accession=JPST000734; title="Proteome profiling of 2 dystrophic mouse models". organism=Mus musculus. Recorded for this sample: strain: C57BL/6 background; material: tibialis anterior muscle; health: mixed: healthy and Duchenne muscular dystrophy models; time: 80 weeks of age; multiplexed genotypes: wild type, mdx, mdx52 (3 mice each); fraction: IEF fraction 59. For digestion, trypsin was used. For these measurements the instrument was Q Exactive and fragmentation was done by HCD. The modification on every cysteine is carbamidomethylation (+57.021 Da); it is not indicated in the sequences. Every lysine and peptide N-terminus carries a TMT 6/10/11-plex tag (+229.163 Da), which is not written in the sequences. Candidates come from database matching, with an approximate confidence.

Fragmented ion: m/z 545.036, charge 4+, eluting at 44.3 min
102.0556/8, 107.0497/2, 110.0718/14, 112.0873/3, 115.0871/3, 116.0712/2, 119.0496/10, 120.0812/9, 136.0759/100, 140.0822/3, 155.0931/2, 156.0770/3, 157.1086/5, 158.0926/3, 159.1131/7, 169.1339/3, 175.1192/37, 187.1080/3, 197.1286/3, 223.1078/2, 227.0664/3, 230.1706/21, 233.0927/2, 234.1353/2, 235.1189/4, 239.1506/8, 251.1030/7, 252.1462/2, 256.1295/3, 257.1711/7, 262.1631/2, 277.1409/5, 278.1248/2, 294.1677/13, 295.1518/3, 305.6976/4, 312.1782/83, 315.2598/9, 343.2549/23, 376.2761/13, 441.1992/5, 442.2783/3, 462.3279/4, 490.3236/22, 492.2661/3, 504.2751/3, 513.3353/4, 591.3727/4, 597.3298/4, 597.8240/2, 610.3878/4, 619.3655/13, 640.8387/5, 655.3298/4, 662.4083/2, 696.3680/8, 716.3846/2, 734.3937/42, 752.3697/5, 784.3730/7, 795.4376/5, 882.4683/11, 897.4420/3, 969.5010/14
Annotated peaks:
- y1+, 175.1192
- y2+, 312.1782
- y6+, 752.3697
- y8++, 504.2751
- y10++, 597.3298
- y11++, 640.8387
- b1+, 343.2549
- b2+, 490.3236
- b3+, 619.3655
- b4+, 734.3937
- y1-H2O+, 157.1086
- y1-NH3+, 158.0926
- y2-H2O+, 294.1677
- y2-NH3+, 295.1518
- b4-H2O+, 716.3846
- a1+, 315.2598
- a2+, 462.3279
- a3+, 591.3727
- int SV-CO, 159.1131
- int PV-CO, 169.1339
- int SV, 187.1080
- int PV, 197.1286
- int YS-CO, 223.1078
- int YS-H2O, 233.0927
- int YS, 251.1030
- int PVED, 441.1992
- int SVVR, 442.2783
- immonium E, 102.0556
- immonium H, 110.0718
- immonium R-NH3, 112.0873
- immonium F, 120.0812
- immonium Y, 136.0759
- intact tag, 230.1706
Suggested sequence: LFEDYSSVVRPVEDHR, probability 99%
Molecular formula: C94[13C]4H150N25[15N]O30 | Monoisotopic mass: 2176.1116 Da | Explained intensity: 76% | Bond coverage: 10 of 15 | Species: Mus musculus | Measured neutral mass: 2176.115 Da | Residues whose order the peaks leave open: S7-V8, V9-R10, P11-D14